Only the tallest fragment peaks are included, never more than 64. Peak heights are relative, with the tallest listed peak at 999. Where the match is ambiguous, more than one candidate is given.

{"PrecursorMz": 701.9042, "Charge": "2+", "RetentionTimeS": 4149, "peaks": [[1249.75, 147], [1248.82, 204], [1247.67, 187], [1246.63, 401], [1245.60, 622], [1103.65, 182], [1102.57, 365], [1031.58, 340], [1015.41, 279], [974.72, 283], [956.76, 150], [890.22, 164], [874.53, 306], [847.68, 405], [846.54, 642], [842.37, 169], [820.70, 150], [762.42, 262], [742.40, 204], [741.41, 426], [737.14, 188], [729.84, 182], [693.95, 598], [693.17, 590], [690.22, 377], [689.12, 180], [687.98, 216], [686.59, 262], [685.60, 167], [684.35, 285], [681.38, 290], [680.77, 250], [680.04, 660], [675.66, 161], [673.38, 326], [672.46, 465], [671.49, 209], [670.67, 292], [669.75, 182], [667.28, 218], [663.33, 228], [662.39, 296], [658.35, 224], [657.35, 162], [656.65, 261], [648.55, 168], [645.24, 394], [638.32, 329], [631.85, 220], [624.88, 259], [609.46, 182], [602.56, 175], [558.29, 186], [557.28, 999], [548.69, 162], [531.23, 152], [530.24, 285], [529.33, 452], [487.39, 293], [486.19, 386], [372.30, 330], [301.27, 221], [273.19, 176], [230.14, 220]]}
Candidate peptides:
- (+229.16)-AAGGAPSPPPPVR | firm, 99%
Precursor mass error: +0.5 ppm; Matched intensity: 33%; Bond coverage: 5 of 12; Organism: Homo sapiens; Precursor neutral mass: 1401.794 Da; Order taken from the database: P6-S7, P8-R13
Explained peaks:
  273.19 a1
  301.27 b1
  372.30 b2
  486.19 b4
  529.33 a5
  557.28 b5
  558.29 b5 isotope
  662.39 y6
  693.17 precursor-H2O 2+
  741.41 b7
  742.40 b7 isotope
  846.54 y8
  847.68 y8 isotope
  1031.58 y11
  1102.57 y12
  1103.65 y12 isotope

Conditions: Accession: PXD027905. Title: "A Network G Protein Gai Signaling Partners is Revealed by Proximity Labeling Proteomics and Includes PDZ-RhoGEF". The sample is from Homo sapiens. Digestion protease: trypsin. How were the spectra acquired? On Orbitrap Fusion, using CID. Expect fragment mass errors of up to 0.5 m/z.